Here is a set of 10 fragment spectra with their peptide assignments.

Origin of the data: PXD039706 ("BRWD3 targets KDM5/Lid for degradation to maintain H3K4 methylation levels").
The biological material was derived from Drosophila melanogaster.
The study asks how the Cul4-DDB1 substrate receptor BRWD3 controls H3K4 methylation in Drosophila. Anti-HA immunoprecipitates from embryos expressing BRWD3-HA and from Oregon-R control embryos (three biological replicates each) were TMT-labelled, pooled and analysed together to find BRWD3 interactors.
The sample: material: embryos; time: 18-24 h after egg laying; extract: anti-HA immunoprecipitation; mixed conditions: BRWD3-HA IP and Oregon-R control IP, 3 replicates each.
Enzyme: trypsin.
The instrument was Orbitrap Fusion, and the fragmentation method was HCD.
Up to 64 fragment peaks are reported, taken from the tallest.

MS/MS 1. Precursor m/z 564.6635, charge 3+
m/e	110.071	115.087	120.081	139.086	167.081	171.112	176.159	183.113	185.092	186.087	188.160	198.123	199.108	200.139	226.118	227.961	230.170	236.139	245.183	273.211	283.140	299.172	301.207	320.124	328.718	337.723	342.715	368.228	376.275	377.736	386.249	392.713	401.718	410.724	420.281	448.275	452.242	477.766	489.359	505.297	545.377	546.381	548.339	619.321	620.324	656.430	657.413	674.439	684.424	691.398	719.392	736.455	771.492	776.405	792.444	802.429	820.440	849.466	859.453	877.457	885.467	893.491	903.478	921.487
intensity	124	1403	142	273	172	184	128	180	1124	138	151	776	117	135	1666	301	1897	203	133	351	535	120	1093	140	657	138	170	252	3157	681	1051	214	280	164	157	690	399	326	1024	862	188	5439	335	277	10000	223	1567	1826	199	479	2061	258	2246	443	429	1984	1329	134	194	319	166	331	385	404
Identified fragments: 376.275 -> y1+, 489.359 -> y2+, 245.183 -> y2++, 546.381 -> y3+, 674.439 -> y4+, 337.723 -> y4++, 771.492 -> y5+, 386.249 -> y5++, 301.207 -> b1+, 448.275 -> b2+, 505.297 -> b3+, 620.324 -> b4+, 719.392 -> b5+, 820.440 -> b6+, 921.487 -> b7+, 656.430 -> y4-H2O+, 657.413 -> y4-NH3+, 377.736 -> y5-NH3++, 802.429 -> b6-H2O+, 903.478 -> b7-H2O+, 273.211 -> a1+, 420.281 -> a2+, 691.398 -> a5+, 792.444 -> a6+, 893.491 -> a7+, 171.112 -> int. GL, 186.087 -> int. QG, 198.123 -> int. PQ-CO, 199.108 -> int. TP, 226.118 -> int. PQ, 283.140 -> int. PQG, 299.172 -> int. QGL, 320.124 -> int. FGD, 120.081 -> imm(F), 230.170 -> cleaved tag
Suggested sequence: (+229.16)-AFGDVTTPQGLK(+229.16)
Confidence in the match: high
Molecular formula: C71[13C]8H128N16[15N]2O22 | Theoretical neutral mass: 1690.9660 Da | Intensity explained: 83% | Protein: Probable elongation factor 1-beta (eEF1beta, O96827) | Observed mass: 1690.969 Da

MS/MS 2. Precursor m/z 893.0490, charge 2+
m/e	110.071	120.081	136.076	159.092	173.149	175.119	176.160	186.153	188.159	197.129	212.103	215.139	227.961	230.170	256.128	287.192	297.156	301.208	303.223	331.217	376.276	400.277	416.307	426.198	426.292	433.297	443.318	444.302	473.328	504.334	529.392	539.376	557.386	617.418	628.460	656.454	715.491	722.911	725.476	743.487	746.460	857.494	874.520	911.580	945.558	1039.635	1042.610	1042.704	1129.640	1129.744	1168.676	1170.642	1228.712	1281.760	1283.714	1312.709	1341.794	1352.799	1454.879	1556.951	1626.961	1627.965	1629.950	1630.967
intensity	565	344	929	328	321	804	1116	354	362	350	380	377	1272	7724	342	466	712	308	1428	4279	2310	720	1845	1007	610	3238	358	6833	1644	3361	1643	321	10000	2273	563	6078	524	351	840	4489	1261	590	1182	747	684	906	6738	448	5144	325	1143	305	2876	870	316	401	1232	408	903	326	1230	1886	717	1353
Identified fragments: 376.276 -> y1+, 433.297 -> y2+, 504.334 -> y3+, 617.418 -> y4+, 746.460 -> y5+, 874.520 -> y6+, 945.558 -> y7+, 1042.610 -> y8+, 1129.640 -> y9+, 1228.712 -> y10+, 1341.794 -> y11+, 1454.879 -> y12+, 331.217 -> b1+, 444.302 -> b2+, 557.386 -> b3+, 656.454 -> b4+, 743.487 -> b5+, 911.580 -> b7+, 1039.635 -> b8+, 1168.676 -> b9+, 1281.760 -> b10+, 1352.799 -> b11+, 857.494 -> y6-NH3+, 426.292 -> b2-H2O+, 539.376 -> b3-H2O+, 725.476 -> b5-H2O+, 303.223 -> a1+, 416.307 -> a2+, 529.392 -> a3+, 628.460 -> a4+, 715.491 -> a5+, 256.128 -> int. SPA, 297.156 -> int. PAQ, 426.198 -> int. PAQE, 230.170 -> cleaved tag
Suggested sequence: (+229.16)-TLLVSPAQELAGK(+229.16)
Confidence in the match: high
Molecular formula: C75[13C]8H143N17[15N]2O23 | Theoretical neutral mass: 1784.0813 Da | Intensity explained: 82% | Protein: Adipocyte plasma membrane-associated protein Hemomucin (Hmu, Q9VB46) | Observed mass: 1784.083 Da

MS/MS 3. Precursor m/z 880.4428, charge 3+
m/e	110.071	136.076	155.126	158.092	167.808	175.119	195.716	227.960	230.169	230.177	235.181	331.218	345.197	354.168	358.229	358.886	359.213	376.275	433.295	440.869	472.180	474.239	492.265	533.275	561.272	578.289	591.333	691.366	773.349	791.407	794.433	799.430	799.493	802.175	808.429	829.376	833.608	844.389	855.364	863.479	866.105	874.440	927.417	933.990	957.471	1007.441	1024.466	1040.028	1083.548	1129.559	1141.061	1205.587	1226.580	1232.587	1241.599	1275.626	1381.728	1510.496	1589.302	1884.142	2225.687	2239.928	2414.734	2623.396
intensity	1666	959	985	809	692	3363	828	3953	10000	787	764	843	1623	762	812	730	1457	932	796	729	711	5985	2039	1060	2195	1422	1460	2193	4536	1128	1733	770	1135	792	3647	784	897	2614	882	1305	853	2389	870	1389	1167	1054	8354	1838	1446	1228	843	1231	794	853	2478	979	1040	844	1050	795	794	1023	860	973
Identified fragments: 175.119 -> y1+, 578.289 -> y6+, 354.168 -> y7++, 927.417 -> y9+, 1024.466 -> y10+, 1381.728 -> y11+, 691.366 -> y11++, 791.407 -> y13++, 933.990 -> y16++, 1040.028 -> y18++, 1083.548 -> y19++, 1141.061 -> y20++, 359.213 -> b1+, 474.239 -> b2+, 561.272 -> b3+, 773.349 -> b5+, 844.389 -> b6+, 957.471 -> b7+, 1129.559 -> b9+, 808.429 -> b11++, 158.092 -> y1-NH3+, 1007.441 -> y10-NH3+, 799.430 -> b11-H2O++, 331.218 -> a1+, 533.275 -> a3+, 874.440 -> parent-H2O+++, 136.076 -> imm(Y), 230.169 -> cleaved tag
Suggested sequence: (+229.16)-EDSPDALTAEK(+229.16)PGYETGSSAR
Confidence in the match: high
Molecular formula: C106[13C]8H181N27[15N]2O42 | Theoretical neutral mass: 2638.3128 Da | Intensity explained: 62% | Protein: Anamorsin homolog (CIAPIN1, Q9V3Y2) | Observed mass: 2638.307 Da

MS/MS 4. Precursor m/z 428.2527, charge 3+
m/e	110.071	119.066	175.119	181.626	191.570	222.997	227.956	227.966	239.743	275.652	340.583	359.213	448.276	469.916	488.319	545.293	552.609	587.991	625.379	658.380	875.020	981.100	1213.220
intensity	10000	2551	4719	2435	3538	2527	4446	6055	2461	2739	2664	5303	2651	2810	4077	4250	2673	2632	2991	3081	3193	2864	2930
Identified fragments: 175.119 -> y1+, 488.319 -> y4+, 625.379 -> y5+, 359.213 -> b1+, 545.293 -> b2+, 658.380 -> b3+, 110.071 -> imm(H)
Suggested sequence: (+229.16)-EWLHLLSR
Confidence in the match: high
Molecular formula: C57[13C]4H96N15[15N]O14 | Theoretical neutral mass: 1281.7396 Da | Intensity explained: 41% | Protein: E3 ubiquitin-protein ligase Smurf1 (Smurf, Q9V853) | Observed mass: 1281.736 Da

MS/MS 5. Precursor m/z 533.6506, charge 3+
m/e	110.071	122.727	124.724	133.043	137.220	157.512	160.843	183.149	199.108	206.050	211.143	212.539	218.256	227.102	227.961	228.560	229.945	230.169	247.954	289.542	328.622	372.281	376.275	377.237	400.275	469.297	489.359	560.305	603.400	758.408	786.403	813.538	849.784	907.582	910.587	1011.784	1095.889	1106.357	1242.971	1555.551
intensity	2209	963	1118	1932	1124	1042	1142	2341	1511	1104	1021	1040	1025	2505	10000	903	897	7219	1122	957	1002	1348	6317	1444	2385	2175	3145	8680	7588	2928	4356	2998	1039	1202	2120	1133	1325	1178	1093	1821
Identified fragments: 376.275 -> y1+, 489.359 -> y2+, 603.400 -> y3+, 813.538 -> y5+, 400.275 -> b2+, 560.305 -> b3+, 786.403 -> b5+, 372.281 -> a2+, 758.408 -> a5+, 133.043 -> imm(C(cam)), 230.169 -> cleaved tag
Suggested sequence: (+229.16)-GIC(+57.02)PEPINLK(+229.16)
Confidence in the match: high
Molecular formula: C66[13C]8H125N15[15N]2O19S | Theoretical neutral mass: 1597.9267 Da | Intensity explained: 51% | Protein: dynamin GTPase (Drp1, Q8IHG0) | Observed mass: 1597.930 Da

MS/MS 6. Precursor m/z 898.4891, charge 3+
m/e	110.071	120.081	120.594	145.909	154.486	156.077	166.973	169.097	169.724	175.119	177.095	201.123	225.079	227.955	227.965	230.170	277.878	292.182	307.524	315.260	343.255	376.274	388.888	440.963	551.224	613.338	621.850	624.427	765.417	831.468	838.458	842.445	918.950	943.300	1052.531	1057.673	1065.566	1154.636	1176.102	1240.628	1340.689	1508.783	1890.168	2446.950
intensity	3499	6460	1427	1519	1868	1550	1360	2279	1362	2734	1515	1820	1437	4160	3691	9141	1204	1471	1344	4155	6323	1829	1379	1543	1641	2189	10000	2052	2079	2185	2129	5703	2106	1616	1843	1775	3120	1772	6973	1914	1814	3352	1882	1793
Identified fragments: 175.119 -> y1+, 831.468 -> y7+, 621.850 -> y11++, 842.445 -> y16++, 1176.102 -> y23++, 343.255 -> b1+, 624.427 -> b4+, 1065.566 -> b20++, 1154.636 -> y10-NH3+, 613.338 -> y11-NH3++, 1340.689 -> y12-NH3+, 1508.783 -> y14-NH3+, 315.260 -> a1+, 169.097 -> int. PA, 120.081 -> imm(F), 230.170 -> cleaved tag
Suggested sequence: (+229.16)-LPAIAEADSAPADAPSRPLGIFER
Confidence in the match: fairly high
Molecular formula: C117[13C]4H194N31[15N]O37 | Theoretical neutral mass: 2692.4387 Da | Intensity explained: 57% | Observed mass: 2692.445 Da

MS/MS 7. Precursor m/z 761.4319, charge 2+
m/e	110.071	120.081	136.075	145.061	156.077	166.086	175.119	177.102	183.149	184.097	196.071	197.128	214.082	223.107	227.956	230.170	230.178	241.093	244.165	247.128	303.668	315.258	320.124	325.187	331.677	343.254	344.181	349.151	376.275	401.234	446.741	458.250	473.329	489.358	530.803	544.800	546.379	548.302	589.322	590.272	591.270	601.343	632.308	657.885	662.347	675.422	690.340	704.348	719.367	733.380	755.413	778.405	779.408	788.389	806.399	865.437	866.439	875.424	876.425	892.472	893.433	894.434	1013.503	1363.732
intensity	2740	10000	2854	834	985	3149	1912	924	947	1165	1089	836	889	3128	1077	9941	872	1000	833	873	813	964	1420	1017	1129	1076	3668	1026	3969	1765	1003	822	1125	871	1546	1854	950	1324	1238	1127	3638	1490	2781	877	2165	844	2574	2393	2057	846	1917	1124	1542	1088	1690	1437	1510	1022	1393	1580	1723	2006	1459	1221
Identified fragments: 376.275 -> y1+, 489.358 -> y2+, 343.254 -> b1+, 589.322 -> b3+, 704.348 -> b4+, 315.258 -> a1+, 230.170 -> cleaved tag
Suggested sequence: (+229.16)-LMDDVETIK(+229.16)
Confidence in the match: fairly high
Molecular formula: C61[13C]8H118N12[15N]2O21S | Theoretical neutral mass: 1520.8526 Da | Intensity explained: 18% | Protein: ALG-2 interacting protein X (ALiX, Q9VB05) | Observed mass: 1520.849 Da

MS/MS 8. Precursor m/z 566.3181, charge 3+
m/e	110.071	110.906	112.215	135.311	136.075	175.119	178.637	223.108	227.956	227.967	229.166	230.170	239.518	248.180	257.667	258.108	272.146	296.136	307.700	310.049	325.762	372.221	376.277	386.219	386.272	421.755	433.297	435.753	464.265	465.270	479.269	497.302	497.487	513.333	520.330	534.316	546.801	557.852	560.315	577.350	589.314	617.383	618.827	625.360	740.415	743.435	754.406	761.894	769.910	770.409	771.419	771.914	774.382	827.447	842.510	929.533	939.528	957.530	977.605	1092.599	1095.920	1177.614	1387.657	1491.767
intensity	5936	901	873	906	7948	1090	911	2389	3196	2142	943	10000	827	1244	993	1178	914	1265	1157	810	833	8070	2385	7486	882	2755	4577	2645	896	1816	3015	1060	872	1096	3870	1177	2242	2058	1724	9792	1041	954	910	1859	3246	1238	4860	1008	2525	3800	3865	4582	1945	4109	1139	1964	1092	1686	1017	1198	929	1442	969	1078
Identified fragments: 376.277 -> y1+, 433.297 -> y2+, 520.330 -> y3+, 577.350 -> y4+, 740.415 -> y5+, 827.447 -> y6+, 386.272 -> b1+, 257.667 -> b2++, 386.219 -> b4++, 435.753 -> b5++, 957.530 -> b6+, 479.269 -> b6++, 1177.614 -> b8+, 589.314 -> b8++, 497.302 -> b2-NH3+, 625.360 -> b3-NH3+, 754.406 -> b4-NH3+, 939.528 -> b6-H2O+, 929.533 -> a6+, 560.315 -> parent-H2O+++, 258.108 -> int. QE, 136.075 -> imm(Y), 230.170 -> cleaved tag
Suggested sequence: (+229.16)-RQQEVSYGSGK(+229.16)
Confidence in the match: high
Molecular formula: C67[13C]8H123N19[15N]2O23 | Theoretical neutral mass: 1695.9310 Da | Intensity explained: 51% | Observed mass: 1695.932 Da

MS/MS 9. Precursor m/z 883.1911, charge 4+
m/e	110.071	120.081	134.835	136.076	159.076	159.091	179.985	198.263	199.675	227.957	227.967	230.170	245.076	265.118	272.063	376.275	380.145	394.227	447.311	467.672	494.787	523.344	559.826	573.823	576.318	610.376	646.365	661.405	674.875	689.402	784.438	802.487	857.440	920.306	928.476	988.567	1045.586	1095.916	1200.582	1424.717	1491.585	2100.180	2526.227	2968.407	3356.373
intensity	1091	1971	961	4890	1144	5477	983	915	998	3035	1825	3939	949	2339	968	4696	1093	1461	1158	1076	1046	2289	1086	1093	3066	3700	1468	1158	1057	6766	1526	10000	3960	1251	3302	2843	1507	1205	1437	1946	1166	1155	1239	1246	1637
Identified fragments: 376.275 -> y1+, 523.344 -> y2+, 610.376 -> y3+, 857.440 -> y5+, 928.476 -> y6+, 1200.582 -> y9+, 576.318 -> b4+, 689.402 -> b5+, 802.487 -> b6+, 988.567 -> b7+, 1045.586 -> b8+, 1424.717 -> b11+, 661.405 -> a5+, 159.076 -> int. GT, 265.118 -> int. TY, 380.145 -> int. TYD, 120.081 -> imm(F), 136.076 -> imm(Y), 159.091 -> imm(W), 230.170 -> cleaved tag
Suggested sequence: (+229.16)-SGTTLLWGTYDITYIASDAAGNTASC(+57.02)SFK(+229.16)
Confidence in the match: fairly high
Molecular formula: C151[13C]8H243N35[15N]2O51S | Theoretical neutral mass: 3528.7488 Da | Intensity explained: 68% | Observed mass: 3528.735 Da

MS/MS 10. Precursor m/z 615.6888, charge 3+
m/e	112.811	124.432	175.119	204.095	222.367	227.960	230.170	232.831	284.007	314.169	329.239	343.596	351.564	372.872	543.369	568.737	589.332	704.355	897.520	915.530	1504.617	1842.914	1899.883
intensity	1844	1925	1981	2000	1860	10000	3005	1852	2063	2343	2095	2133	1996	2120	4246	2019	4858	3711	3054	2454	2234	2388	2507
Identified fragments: 175.119 -> y1+, 589.332 -> y5+, 704.355 -> y6+, 329.239 -> b1+, 543.369 -> b3+, 915.530 -> b7+, 897.520 -> b7-H2O+, 230.170 -> cleaved tag
Suggested sequence: (+229.16)-VTLLDGSLLDVSIDR
Confidence in the match: fairly high
Molecular formula: C78[13C]4H142N19[15N]O27 | Theoretical neutral mass: 1844.0458 Da | Intensity explained: 39% | Observed mass: 1844.045 Da